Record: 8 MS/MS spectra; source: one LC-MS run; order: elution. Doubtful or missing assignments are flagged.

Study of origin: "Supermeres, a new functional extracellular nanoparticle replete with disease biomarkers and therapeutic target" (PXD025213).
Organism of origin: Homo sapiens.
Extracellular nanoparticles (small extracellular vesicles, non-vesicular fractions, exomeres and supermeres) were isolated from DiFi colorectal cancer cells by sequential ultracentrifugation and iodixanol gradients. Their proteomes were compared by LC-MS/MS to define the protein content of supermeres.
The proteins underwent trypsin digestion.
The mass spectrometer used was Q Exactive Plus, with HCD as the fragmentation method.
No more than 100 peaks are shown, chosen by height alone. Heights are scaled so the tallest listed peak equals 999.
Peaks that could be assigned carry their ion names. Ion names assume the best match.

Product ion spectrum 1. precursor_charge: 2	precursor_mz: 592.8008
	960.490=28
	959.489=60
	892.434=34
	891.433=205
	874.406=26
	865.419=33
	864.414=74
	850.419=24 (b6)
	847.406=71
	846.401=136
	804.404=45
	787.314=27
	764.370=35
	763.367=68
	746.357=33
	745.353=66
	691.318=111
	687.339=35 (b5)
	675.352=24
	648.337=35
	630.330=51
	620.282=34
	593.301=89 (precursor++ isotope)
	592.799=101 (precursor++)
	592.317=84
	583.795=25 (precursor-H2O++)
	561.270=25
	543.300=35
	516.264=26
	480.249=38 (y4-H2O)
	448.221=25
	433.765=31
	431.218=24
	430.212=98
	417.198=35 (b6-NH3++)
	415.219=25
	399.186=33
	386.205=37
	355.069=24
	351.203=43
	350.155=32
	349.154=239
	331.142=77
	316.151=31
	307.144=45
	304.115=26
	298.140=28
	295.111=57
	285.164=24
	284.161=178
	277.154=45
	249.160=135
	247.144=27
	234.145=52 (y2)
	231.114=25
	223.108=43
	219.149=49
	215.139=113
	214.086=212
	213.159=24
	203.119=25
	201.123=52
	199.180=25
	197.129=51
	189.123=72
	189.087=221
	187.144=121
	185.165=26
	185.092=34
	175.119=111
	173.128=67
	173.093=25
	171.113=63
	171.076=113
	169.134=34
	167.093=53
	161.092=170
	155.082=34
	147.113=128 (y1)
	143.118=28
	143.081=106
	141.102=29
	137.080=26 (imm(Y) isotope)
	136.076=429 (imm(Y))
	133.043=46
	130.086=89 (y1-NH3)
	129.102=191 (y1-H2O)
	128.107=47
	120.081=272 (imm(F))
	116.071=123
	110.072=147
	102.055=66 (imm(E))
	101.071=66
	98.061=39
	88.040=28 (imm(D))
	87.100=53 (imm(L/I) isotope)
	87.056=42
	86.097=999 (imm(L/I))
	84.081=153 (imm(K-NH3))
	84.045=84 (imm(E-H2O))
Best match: (+26)-REDIFYTSK
Reliability: 0.25
Runners-up: something unlisted [0.75]
Precursor neutral mass: 1183.587 Da

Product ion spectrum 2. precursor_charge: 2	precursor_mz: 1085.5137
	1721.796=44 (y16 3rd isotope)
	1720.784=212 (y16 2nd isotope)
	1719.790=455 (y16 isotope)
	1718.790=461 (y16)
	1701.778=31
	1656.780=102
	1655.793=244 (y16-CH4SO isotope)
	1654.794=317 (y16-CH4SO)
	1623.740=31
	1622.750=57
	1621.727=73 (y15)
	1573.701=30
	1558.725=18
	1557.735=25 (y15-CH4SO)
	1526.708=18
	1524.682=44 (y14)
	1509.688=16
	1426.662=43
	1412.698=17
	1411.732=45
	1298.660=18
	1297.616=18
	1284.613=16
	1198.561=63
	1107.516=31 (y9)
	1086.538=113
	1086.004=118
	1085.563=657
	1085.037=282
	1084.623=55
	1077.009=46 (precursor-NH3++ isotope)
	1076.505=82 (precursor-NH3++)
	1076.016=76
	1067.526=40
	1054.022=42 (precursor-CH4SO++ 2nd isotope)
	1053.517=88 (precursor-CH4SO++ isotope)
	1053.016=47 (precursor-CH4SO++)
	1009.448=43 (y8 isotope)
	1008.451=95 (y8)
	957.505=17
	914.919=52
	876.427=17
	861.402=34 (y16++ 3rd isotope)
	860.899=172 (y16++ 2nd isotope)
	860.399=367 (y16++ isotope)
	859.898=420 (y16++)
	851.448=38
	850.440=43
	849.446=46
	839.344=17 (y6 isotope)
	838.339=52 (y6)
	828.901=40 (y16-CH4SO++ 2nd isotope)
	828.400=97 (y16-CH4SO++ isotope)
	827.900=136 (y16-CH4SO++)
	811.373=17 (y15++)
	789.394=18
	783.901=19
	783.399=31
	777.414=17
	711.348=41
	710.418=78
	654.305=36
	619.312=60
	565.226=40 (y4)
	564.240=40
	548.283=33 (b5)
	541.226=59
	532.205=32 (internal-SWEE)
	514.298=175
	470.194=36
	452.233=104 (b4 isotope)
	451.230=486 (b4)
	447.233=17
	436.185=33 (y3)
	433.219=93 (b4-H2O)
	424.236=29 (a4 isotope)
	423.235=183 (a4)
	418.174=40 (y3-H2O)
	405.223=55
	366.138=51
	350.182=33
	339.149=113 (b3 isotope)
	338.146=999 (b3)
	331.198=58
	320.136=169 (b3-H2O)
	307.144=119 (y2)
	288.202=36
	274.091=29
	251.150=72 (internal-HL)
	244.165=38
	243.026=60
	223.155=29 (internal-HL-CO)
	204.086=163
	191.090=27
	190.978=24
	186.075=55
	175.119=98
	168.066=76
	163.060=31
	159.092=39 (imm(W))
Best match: EAHLPPGAM(ox)AAVGLSWEEC(cam)K isolated at M+1
Reliability: 0.99
Precursor neutral mass: 2169.013 Da (M+1 peak) | Stretches of unproven order: E1-H3, G7-A11, G13-L14, S15-W16, C19-K20

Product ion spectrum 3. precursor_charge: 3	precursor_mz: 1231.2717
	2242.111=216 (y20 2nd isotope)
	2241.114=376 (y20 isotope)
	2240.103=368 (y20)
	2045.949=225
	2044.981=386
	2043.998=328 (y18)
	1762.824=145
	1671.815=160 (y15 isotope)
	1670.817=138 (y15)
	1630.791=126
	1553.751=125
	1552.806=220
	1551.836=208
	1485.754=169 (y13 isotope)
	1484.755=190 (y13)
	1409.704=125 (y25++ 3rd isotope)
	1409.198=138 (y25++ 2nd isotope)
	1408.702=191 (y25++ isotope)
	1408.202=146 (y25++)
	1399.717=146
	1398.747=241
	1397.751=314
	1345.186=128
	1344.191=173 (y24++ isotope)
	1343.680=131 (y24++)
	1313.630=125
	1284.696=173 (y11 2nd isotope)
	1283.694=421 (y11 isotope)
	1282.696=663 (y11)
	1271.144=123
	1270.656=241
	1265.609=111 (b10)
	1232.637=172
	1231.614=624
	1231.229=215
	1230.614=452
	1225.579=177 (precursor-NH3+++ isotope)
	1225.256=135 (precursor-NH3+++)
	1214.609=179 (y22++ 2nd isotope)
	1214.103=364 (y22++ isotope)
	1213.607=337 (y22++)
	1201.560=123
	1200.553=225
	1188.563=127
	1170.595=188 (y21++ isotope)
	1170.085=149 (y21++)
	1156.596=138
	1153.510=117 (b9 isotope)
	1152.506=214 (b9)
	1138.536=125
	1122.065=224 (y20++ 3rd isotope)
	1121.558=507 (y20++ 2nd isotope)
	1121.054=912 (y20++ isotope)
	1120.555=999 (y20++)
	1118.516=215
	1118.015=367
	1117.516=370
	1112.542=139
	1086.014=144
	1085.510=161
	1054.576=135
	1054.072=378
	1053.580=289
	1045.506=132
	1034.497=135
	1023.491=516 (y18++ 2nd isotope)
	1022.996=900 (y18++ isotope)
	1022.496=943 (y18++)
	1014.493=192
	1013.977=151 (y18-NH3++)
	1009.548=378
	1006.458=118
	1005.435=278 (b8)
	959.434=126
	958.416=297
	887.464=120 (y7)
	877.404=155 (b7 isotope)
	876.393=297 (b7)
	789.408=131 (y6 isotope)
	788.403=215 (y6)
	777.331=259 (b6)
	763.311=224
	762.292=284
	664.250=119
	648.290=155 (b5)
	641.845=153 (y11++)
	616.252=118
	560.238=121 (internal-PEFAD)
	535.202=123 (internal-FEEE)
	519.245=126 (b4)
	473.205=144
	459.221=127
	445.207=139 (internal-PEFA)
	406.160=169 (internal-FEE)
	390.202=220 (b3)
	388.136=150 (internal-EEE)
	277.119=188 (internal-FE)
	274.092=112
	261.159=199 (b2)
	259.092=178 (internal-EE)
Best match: IFEEEEVEFISVPVPEFADSDPANIVHDFNKK isolated at M+1
Reliability: 0.99
Precursor neutral mass: 3690.793 Da (M+1 peak) | Stretches of unproven order: I1-F2, P13-V14, P15-F17, A18-D19, S20-D21, P22-I25, H27-K32

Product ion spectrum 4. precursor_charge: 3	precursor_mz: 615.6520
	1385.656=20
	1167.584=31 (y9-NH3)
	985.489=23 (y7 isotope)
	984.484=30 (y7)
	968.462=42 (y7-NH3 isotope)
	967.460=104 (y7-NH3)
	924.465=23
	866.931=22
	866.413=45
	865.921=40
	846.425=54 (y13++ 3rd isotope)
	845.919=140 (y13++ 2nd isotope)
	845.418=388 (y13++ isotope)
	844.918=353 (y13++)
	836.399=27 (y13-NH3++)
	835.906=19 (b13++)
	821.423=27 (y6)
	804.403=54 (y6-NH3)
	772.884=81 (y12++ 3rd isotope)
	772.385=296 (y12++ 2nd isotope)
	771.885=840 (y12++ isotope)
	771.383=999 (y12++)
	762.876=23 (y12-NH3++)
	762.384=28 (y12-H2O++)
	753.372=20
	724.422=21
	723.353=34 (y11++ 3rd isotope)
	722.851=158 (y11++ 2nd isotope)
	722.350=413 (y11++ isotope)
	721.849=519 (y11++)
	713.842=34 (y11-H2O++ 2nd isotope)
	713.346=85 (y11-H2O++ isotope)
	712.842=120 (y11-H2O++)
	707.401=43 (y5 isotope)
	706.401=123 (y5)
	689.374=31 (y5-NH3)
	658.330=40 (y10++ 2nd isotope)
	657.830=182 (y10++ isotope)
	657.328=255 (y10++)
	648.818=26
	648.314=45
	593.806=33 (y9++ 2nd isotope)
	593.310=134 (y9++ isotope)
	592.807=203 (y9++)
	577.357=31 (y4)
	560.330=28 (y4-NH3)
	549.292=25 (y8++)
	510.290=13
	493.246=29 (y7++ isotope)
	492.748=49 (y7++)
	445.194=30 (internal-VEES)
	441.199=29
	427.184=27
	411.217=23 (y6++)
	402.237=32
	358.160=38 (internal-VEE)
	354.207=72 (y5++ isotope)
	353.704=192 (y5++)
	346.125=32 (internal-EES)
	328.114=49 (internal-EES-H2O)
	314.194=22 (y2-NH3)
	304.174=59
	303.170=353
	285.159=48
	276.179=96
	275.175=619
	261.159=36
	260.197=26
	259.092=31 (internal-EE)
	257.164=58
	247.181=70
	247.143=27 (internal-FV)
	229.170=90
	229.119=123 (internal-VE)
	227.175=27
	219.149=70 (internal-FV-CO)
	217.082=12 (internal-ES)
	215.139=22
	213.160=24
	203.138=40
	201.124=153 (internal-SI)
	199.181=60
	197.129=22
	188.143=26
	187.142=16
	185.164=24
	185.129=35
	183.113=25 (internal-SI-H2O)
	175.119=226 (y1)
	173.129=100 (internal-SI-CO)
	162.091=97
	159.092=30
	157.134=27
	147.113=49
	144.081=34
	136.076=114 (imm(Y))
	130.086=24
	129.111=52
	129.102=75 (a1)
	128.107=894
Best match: (carb)-IFVEESIYDEFVRR
Reliability: 0.90
Mass error: +12.8 ppm | Precursor neutral mass: 1843.934 Da | Stretches of unproven order: F11-R13

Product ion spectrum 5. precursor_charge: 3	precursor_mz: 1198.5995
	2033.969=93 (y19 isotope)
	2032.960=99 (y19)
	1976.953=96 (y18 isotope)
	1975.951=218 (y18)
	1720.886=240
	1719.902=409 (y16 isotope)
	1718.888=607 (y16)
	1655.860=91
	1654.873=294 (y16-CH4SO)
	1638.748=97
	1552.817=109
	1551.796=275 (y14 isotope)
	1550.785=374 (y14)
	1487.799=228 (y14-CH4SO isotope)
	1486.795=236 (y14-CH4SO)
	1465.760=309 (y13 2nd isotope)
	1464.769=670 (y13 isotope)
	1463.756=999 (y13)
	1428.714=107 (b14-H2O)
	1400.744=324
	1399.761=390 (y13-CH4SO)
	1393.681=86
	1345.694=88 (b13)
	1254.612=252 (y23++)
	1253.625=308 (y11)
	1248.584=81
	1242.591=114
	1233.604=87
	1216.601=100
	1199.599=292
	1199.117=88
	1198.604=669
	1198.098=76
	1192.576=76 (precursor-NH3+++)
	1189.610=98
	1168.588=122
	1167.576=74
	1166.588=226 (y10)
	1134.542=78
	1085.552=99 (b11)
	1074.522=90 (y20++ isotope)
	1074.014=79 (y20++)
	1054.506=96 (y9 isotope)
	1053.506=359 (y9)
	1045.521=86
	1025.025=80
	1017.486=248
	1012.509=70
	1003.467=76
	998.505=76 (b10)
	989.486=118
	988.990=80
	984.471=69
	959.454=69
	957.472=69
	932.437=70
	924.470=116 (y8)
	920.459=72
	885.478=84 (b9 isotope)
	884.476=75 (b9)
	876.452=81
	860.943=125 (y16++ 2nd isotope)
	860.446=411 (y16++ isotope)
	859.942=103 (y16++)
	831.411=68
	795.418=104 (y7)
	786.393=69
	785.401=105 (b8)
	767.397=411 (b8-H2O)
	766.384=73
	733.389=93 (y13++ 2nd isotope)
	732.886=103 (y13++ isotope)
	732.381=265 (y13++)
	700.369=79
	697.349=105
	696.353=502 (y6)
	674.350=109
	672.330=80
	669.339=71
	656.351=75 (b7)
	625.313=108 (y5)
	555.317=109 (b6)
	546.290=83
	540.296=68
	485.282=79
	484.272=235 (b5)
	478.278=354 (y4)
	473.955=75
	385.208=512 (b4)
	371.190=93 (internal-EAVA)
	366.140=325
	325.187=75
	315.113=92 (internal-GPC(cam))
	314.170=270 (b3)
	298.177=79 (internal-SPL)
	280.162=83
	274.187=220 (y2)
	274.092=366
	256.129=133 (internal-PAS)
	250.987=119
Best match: ALEAVATEVNSFLTNGPC(cam)PASPLSLEEVAM(ox)GFVR isolated at M+1
Reliability: 0.95
Precursor neutral mass: 3592.777 Da (M+1 peak) | Stretches of unproven order: A1-E3, F12-L13, P17-C18, P19-A20, P22-L23, G31-F32, V33-R34

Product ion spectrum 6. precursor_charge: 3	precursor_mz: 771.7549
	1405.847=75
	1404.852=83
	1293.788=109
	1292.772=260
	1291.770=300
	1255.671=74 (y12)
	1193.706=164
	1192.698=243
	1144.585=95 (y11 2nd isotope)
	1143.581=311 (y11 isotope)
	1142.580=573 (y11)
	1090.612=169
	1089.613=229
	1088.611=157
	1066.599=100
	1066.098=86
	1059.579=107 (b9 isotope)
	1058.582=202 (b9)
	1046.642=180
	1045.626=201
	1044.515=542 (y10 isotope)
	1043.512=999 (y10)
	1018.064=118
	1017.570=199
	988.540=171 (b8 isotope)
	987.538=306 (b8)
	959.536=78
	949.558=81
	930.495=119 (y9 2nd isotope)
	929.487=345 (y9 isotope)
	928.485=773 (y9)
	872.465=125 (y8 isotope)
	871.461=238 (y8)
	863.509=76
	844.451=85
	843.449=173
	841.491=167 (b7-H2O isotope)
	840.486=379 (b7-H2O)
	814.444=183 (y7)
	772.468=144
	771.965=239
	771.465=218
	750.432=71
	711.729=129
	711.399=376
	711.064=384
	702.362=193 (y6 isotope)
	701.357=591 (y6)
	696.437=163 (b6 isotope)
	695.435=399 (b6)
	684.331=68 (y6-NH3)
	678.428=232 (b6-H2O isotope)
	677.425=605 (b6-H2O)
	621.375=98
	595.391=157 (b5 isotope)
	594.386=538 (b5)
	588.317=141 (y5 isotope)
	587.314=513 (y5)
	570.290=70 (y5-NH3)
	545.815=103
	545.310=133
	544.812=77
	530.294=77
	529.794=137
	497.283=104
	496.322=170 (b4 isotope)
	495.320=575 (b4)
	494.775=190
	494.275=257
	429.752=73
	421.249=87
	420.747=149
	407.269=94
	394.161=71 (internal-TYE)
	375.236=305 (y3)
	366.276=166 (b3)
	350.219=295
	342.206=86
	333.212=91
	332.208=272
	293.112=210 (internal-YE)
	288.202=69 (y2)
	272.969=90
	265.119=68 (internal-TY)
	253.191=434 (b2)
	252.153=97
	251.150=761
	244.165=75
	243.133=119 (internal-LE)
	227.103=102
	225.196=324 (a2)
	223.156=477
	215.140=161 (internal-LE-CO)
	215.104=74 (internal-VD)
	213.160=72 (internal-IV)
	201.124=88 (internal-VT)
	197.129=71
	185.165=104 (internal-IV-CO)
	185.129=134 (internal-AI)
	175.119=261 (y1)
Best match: (+26)-LLLEVTYEAIVDGGINPDSLR
Reliability: 0.85
Runners-up: something unlisted [0.15]
Mass error: +7.1 ppm | Precursor neutral mass: 2312.243 Da | Stretches of unproven order: L1-L2, Y7-E8, P17-D18

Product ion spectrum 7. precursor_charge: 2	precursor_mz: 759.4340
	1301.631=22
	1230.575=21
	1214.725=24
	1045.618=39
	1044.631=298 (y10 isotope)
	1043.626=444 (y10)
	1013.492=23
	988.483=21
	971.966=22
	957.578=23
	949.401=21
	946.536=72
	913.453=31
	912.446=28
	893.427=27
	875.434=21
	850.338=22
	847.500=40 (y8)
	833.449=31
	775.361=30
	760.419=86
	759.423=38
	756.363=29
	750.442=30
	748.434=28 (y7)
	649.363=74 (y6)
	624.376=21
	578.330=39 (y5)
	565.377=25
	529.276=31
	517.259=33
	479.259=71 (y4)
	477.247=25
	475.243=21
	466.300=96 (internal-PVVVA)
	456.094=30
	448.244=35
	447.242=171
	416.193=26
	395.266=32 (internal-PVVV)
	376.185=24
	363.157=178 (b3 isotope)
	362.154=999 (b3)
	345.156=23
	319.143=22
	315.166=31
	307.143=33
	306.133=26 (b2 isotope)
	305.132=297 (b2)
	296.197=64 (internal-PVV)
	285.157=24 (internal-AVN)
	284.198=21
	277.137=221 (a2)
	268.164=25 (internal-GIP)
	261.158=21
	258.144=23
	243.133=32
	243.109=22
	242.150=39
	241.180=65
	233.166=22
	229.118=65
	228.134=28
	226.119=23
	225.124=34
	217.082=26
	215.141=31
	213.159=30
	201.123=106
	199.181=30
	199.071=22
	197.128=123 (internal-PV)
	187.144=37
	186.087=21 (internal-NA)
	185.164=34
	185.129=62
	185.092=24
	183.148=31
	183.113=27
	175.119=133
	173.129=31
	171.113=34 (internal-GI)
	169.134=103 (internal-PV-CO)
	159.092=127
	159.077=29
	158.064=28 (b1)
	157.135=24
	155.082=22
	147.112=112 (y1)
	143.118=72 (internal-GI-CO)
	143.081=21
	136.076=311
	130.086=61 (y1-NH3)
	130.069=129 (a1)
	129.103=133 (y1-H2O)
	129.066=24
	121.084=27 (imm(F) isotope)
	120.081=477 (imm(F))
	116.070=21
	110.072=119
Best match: (+26)-MFGIPVVVAVNAFK
Reliability: 0.90
Mass error: +3.9 ppm | Precursor neutral mass: 1516.853 Da | Stretches of unproven order: P5-V6, N11-F13

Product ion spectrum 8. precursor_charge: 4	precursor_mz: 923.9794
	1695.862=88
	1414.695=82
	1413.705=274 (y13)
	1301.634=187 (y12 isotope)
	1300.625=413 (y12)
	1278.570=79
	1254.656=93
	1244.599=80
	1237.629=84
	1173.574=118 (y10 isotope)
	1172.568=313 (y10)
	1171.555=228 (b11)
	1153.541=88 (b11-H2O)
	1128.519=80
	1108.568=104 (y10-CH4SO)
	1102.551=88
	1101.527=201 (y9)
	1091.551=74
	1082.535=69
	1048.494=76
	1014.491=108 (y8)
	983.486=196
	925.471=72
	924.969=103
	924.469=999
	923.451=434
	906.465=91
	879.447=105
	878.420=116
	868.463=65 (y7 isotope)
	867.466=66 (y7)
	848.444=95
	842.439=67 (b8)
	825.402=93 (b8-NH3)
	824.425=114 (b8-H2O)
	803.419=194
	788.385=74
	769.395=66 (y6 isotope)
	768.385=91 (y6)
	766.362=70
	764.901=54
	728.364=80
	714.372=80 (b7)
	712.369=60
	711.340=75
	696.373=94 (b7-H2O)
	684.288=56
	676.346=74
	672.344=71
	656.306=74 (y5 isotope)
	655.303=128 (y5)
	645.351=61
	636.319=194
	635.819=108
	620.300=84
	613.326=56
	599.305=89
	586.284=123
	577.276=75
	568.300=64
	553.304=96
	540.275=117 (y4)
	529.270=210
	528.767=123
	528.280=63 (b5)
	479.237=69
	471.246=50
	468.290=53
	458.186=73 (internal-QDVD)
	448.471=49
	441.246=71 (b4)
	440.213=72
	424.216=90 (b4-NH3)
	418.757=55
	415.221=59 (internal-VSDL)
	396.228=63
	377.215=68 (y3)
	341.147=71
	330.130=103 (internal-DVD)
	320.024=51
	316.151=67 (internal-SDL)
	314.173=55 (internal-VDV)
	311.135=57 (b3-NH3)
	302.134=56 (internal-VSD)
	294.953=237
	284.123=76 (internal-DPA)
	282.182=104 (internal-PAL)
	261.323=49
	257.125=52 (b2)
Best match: QQALSSVQDVDVVVSDLVDPALLGAASM(ox)VLDYTTR isolated at M+1
Reliability: 0.90
Precursor neutral mass: 3691.888 Da (M+1 peak) | Stretches of unproven order: A3-L4, S6-V7, D9-D11, V12-L22, G24-A25, T33-R35